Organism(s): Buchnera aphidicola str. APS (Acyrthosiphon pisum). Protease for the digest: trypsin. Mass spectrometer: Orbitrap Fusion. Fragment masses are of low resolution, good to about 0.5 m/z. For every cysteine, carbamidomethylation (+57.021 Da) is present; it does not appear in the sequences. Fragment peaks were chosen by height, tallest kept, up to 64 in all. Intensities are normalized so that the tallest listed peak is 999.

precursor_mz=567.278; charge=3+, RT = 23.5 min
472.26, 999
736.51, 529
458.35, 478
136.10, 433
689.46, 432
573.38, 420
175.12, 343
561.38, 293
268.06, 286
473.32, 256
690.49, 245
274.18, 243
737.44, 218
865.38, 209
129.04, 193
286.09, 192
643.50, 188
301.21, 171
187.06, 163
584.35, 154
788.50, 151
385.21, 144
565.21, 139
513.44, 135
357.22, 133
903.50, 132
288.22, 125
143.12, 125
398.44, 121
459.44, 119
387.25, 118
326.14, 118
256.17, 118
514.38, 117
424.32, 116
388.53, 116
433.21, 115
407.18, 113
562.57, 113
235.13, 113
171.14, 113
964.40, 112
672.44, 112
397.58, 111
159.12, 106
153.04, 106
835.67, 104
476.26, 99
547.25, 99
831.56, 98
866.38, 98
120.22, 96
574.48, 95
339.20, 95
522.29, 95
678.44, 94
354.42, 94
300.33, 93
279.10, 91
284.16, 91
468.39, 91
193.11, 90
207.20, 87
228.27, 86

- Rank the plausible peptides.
  YHPHGDSAVYDAIVR (firm, 99%)

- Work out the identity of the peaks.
    175.12 y(1)
  274.18 y(2)
  387.25 y(3)
  458.35 y(4)
  573.38 y(5)
  736.51 y(6)
  301.21 b(2)
  354.42 b(6)(2+)
  865.38 b(8)
  433.21 b(8)(2+)
  964.40 b(9)
  256.17 y(2)-18
  424.32 b(8)-18(2+)
  561.38 parent-18(3+)
  136.10 Y immonium
  459.44 y(4) M+1
  574.48 y(5) M+1
  737.44 y(6) M+1
  866.38 b(8) M+1

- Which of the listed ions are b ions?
  b2, b6, b8 and b9.